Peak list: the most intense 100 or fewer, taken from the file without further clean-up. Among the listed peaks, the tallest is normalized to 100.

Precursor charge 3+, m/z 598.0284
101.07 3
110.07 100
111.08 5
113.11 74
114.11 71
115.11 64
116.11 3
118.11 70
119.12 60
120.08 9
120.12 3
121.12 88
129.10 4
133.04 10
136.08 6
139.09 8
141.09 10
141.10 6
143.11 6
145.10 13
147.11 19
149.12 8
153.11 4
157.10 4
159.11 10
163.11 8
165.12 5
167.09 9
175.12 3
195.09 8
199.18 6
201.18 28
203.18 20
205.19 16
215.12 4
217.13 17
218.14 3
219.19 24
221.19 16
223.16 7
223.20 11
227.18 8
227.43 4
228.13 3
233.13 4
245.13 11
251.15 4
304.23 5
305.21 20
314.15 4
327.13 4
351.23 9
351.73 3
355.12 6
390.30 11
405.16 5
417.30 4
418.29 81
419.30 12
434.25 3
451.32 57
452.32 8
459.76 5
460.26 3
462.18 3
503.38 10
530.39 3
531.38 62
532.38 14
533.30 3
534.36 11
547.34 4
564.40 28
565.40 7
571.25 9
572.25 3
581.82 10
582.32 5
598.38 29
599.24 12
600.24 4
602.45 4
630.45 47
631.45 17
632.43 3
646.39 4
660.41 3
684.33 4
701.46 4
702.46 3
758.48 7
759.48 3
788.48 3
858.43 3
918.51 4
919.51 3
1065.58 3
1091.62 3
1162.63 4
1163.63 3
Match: (+304.21)-LIVPFC(+57.02)GHIK(+304.21)
P(correct): 99%
Other contenders: none found
PTMs: an iTRAQ 8-plex tag on the N-terminus, carbamidomethylation on C6 and an iTRAQ 8-plex tag on K10; Chemical formula: C70[13C]14H138N20[15N]2O18S; Calculated mass: 1791.0691 Da; Mass error: -3.2 ppm; Matched intensity: 74%; Backbone bonds with an ion: 9 of 9; Precursor neutral mass: 1791.063 Da; Residues the ladder does not order: none
Fragment matches: {"451.32": "y1 +K(+304.21)", "564.40": "y2 +I", "701.46": "y3 +H", "351.23": "y3(2+)", "758.48": "y4 +G", "918.51": "y5 +C(+57.02)", "459.76": "y5(2+)", "1065.58": "y6 +F", "533.30": "y6(2+)", "1162.63": "y7 +P", "581.82": "y7(2+)", "418.29": "b1 +(+304.21)-L", "531.38": "b2 +I", "630.45": "b3 +V", "1091.62": "b7", "390.30": "a1", "503.38": "a2", "602.45": "a3", "167.09": "GH-CO internal", "195.09": "GH internal", "217.13": "PF-CO internal", "223.16": "HI-CO internal", "245.13": "PF internal", "251.15": "HI internal", "355.12": "C(+57.02)GH internal", "599.24": "PFC(+57.02)GH internal", "110.07": "Imm-H", "133.04": "Imm-C(cam)", "305.21": "intact tag", "113.11": "reporter", "114.11": "reporter", "115.11": "reporter", "116.11": "reporter", "118.11": "reporter", "119.12": "reporter", "120.12": "reporter", "121.12": "reporter", "111.08": "Imm-H isotope", "218.14": "PF-CO internal isotope", "351.73": "y3(2+) isotope", "419.30": "b1 isotope", "452.32": "y1 isotope", "460.26": "y5(2+) isotope", "532.38": "b2 isotope", "565.40": "y2 isotope", "582.32": "y7(2+) isotope", "600.24": "PFC(+57.02)GH internal isotope", "631.45": "b3 isotope", "702.46": "y3 isotope", "919.51": "y5 isotope", "1163.63": "y7 isotope"}

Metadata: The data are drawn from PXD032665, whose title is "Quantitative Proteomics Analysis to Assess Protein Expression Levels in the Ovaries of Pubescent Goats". In terms of species, the sample is from Capra hircus. Digest: trypsin. Analysis was carried out on Q Exactive HF.